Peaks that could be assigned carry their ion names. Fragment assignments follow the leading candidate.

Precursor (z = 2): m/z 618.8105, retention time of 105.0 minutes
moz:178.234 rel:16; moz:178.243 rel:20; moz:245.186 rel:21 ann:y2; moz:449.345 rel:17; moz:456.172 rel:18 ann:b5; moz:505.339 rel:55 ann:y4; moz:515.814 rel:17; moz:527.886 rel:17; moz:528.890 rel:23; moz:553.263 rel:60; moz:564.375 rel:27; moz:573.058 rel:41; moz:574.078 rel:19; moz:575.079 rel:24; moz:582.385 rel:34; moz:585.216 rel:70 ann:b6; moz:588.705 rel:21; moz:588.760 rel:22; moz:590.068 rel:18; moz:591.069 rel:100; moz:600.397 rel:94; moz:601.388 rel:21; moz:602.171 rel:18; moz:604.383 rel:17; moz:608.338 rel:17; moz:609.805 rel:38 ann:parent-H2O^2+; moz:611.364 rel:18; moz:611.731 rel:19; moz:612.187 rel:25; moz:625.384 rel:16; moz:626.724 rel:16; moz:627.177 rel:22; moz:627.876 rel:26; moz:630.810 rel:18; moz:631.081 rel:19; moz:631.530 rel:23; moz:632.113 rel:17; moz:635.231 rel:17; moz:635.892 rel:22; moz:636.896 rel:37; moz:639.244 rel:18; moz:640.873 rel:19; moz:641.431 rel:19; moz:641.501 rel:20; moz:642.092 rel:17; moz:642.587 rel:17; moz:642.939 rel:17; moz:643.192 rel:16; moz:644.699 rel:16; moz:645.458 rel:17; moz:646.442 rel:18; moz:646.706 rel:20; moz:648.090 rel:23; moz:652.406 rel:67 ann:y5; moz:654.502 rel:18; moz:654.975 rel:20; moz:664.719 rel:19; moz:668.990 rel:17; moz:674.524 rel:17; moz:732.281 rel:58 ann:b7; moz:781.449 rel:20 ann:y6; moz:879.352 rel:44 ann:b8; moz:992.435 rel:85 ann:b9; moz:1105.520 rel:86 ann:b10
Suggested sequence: GEPGDEFFIIL - near certain, 99%
Molecular formula: C59H85N11O18
Calculated monoisotopic mass: 1235.6074 Da
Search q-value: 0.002
Protein: cAMP-dependent protein kinase type I-alpha regulatory subunit (PRKAR1A, P10644)
Position in protein: 286-296
Neutral mass: 1235.606 Da

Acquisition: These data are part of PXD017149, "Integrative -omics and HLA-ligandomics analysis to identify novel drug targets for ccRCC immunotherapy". The sample was obtained from Homo sapiens. Sample conditions: material: kidney tumor tissue; clinical group: clear cell renal cell carcinoma. Note that the peptides were measured with no protease digestion. The fragmentation method was CID, and the measurements were made on LTQ Orbitrap.